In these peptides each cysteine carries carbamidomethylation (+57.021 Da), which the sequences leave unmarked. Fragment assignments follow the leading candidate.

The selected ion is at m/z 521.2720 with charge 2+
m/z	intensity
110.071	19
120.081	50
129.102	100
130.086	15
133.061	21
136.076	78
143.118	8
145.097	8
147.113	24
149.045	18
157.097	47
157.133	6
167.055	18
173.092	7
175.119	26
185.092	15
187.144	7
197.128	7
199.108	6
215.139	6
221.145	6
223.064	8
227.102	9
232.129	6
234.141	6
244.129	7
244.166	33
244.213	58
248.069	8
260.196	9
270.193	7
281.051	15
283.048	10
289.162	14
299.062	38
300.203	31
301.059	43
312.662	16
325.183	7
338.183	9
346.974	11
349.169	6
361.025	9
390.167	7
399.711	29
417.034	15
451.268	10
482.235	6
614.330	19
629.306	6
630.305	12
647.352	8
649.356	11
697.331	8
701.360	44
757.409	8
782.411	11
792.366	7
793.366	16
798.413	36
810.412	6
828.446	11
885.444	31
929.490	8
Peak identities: 129.10 a2, 136.08 immonium Y, 157.10 b2, 175.12 y1, 244.13 b3, 338.18 y2, 399.71 y6 2+, 451.27 y3, 614.33 y4, 701.36 y5, 798.41 y6, 885.44 y7
Peptide call: GVSPSYIYR (0.99)
Modified residues: none; Chemical formula: C48H72N12O14; Calculated monoisotopic mass: 1040.5291 Da; Error: +0.3 ppm; Bond coverage: 7 of 8; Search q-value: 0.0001; Source protein: Translation initiation factor eIF2B subunit beta (EHI_019170, C4M8A4); Location: 354-362; Taxon: Entamoeba histolytica; Order not shown by the fragments: G1-V2

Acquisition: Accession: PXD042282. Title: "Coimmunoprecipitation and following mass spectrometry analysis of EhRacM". Organism: Entamoeba histolytica HM-1:IMSS. Recorded for this sample: strain: HM-1:IMSS; material: trophozoites; genotype: HA-EhRacM overexpression; treatment: DSP crosslinking; medium: BIS medium; extract: anti-HA co-immunoprecipitation eluate. For digestion, trypsin was used. Instrument = Orbitrap Fusion Lumos.